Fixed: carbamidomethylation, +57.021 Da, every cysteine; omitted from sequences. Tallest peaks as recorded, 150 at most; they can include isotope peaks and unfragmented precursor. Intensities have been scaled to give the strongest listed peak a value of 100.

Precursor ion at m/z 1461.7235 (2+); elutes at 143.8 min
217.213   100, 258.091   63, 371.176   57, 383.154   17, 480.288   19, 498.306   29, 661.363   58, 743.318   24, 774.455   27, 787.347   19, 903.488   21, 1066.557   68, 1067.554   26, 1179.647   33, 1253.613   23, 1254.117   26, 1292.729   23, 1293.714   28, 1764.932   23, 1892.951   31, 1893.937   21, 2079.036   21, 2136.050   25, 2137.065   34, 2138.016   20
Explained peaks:
498.31  y4
661.36  y5
774.46  y6
903.49  y7
1066.56  y8
1179.65  y9
1292.73  y10
1892.95  y15
2079.04  y16
2136.05  y17
1253.61  y20^2+
787.35  b7
480.29  y4-H2O
258.09  int(PC)
743.32  int(PCLGWE)
1067.55  y8 iso1
1254.12  y20^2+ iso1
2137.07  y17 iso1
Putative peptide: SITDPCLGWENTQQLIYEIYHTLK
Estimated confidence: 90%
Modified residues: only the fixed ones
Elemental formula: C132H200N32O41S
Calculated mass: 2921.4269 Da
Matched intensity: 68%
Backbone bonds with an ion: 11 of 23
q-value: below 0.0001
Source protein: Phospho-2-dehydro-3-deoxyheptonate aldolase (IGS65_009270, A0AAX1K274)
Precursor neutral mass: 2921.432 Da
Order not shown by the fragments: S1-D4, P5-L7, E10-Q14, H21-K24

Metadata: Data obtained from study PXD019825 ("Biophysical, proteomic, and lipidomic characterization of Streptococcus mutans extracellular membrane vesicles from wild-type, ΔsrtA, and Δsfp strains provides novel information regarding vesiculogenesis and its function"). The sample is from Streptococcus mutans serotype C. Experimental condition: material: cytoplasmic membrane; medium: Terleckyj defined medium; genotype: sfp deletion. Protease: trypsin. The instrument in this experiment was Q Exactive HF.